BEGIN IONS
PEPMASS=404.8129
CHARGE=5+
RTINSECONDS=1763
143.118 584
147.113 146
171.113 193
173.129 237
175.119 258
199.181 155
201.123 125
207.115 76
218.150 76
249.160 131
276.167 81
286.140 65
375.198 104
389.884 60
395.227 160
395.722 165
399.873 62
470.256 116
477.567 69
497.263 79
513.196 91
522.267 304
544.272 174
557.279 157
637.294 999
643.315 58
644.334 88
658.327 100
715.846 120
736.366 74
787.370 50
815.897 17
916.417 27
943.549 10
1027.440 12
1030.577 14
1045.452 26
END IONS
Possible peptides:
- YLLSLKEKEEETSGHTR [firm, 99%]
Molecular formula: C87H142N24O31
Error: +0.4 ppm
Matched intensity: 25%
Cleavages seen: 10 of 16
Protein match: DNA mismatch repair protein Msh6 (Msh6, P54276)
Location: 537-553
Organism: Mus musculus
Ion assignments: {"y1": 175.119, "y3(2+)": 207.115, "a2": 249.160, "y2": 276.167, "y12(3+)": 477.567, "y14(3+)": 544.272, "y5": 557.279, "y6": 658.327, "y12(2+)": 715.846, "y7": 787.370, "y14(2+)": 815.897, "y8": 916.417, "y9-H2O": 1027.440, "y9": 1045.452}

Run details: The material is from Mus musculus. Sample conditions: material: nuclear extract; extract: GFP-trap immunoprecipitate. Digested with trypsin. Setup: Q Exactive HF-X, HCD.